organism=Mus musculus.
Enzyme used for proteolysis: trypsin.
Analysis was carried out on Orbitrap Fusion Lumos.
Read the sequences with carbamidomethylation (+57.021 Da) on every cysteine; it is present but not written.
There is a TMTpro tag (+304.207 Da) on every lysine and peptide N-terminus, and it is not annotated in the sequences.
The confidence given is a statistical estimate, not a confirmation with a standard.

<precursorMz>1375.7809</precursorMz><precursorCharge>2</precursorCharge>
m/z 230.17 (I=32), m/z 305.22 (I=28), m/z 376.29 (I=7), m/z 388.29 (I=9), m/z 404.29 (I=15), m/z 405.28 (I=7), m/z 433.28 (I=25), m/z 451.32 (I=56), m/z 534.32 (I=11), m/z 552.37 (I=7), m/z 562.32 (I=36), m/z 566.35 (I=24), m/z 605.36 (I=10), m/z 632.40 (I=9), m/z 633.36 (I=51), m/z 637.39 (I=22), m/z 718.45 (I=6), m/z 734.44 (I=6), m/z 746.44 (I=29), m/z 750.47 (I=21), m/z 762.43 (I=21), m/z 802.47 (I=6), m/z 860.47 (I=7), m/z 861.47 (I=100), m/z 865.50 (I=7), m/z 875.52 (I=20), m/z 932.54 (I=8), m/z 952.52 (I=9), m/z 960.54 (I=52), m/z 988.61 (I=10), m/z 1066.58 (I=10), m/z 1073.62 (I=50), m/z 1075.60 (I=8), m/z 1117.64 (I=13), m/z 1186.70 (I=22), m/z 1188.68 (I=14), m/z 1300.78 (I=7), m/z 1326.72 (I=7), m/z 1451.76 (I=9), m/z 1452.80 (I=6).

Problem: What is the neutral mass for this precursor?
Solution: A neutral mass of 2749.547 Da follows from (m/z − 1.00728) × 2.

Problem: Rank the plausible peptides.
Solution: {"QEAIDVLLLGNTLNSDLADK": "99%"}

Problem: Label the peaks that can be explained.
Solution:
451.32 → y1 +K
566.35 → y2 +D
637.39 → y3 +A
750.47 → y4 +L
865.50 → y5 +D
952.52 → y6 +S
1066.58 → y7 +N
1451.76 → y11
433.28 → b1 +Q
562.32 → b2 +E
633.36 → b3 +A
746.44 → b4 +I
861.47 → b5 +D
960.54 → b6 +V
1073.62 → b7 +L
1186.70 → b8 +L
405.28 → a1
534.32 → a2
605.36 → a3
718.45 → a4
932.54 → a6
305.22 → cleaved tag

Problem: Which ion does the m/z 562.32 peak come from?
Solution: That's b2 at m/z 562.32, in other words the first 2 residues (QE), charge 1+.

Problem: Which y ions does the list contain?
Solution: y1, y2, y3, y4, y5, y6, y7 and y11.

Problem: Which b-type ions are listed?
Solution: b1, b2, b3, b4, b5, b6, b7 and b8.

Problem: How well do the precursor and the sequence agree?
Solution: We calculate m/z 1375.7752, so the error is +4.1 ppm.